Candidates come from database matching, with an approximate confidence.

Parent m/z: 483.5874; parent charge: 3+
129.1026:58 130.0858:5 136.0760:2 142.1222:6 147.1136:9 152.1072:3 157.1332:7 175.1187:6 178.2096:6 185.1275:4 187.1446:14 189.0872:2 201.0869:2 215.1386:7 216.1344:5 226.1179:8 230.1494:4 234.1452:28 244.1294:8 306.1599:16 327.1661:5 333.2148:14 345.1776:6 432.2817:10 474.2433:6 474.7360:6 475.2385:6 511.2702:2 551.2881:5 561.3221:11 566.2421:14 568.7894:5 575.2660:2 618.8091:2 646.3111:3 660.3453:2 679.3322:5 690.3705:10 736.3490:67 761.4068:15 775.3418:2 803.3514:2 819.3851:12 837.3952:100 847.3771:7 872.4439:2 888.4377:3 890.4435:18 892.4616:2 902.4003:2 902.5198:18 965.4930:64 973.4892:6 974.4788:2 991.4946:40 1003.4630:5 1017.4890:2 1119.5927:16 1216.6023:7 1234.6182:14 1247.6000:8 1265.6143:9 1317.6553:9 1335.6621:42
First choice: LTDKTEAEEVVSK (confidence 0.99)
Elemental formula: C61H105N15O25
Mass error: -0.2 ppm
Share of listed intensity explained: 46%
Bond coverage: 12 of 12
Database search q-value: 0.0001
Protein match: Nesprin-1-like isoform X1 (LOC113497210, A0A7E5VVT2)
Location: 8654-8666
Protein's organism: Trichoplusia ni
Residues the ladder does not order: none
Peak assignments:
129.1026 58 y1-H2O
130.0858 5 y1-NH3
136.0760 2 ?
142.1222 6 ?
147.1136 9 y1
152.1072 3 ?
157.1332 7 ?
175.1187 6 ?
178.2096 6 ?
185.1275 4 ?
187.1446 14 a2
189.0872 2 ?
201.0869 2 ?
215.1386 7 b2
216.1344 5 y2-H2O
226.1179 8 ?
230.1494 4 ?
234.1452 28 y2
244.1294 8 ?
306.1599 16 ?
327.1661 5 int TDK-H2O
333.2148 14 y3
345.1776 6 int TDK
432.2817 10 y4
474.2433 6 ?
474.7360 6 ?
475.2385 6 ?
511.2702 2 ?
551.2881 5 y10-H2O 2+
561.3221 11 y5
566.2421 14 ?
568.7894 5 ?
575.2660 2 ?
618.8091 2 ?
646.3111 3 ?
660.3453 2 ?
679.3322 5 ?
690.3705 10 y6
736.3490 67 ?
761.4068 15 y7
775.3418 2 ?
803.3514 2 ?
819.3851 12 ?
837.3952 100 ?
847.3771 7 ?
872.4439 2 y8-H2O
888.4377 3 b8
890.4435 18 y8
892.4616 2 ?
902.4003 2 ?
902.5198 18 ?
965.4930 64 ?
973.4892 6 y9-H2O
974.4788 2 y9-NH3
991.4946 40 y9
1003.4630 5 ?
1017.4890 2 b9
1119.5927 16 y10
1216.6023 7 y11-H2O
1234.6182 14 y11
1247.6000 8 ?
1265.6143 9 ?
1317.6553 9 y12-H2O
1335.6621 42 y12

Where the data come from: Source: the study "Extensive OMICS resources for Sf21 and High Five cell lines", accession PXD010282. The study covers Spodoptera frugiperda and Trichoplusia ni. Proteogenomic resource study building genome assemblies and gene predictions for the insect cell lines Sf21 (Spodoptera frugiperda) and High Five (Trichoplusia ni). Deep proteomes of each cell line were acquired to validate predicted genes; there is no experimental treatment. Sample details: strain: High Five; material: cells; extract: tryptic peptides, high pH reversed-phase prefractionated; method: MaxQuant Andromeda peak list, HCD FTMS. Proteolytic enzyme: trypsin. These are deconvoluted peaks, so an ion of higher charge, the precursor included, can appear at its 1+ m/z.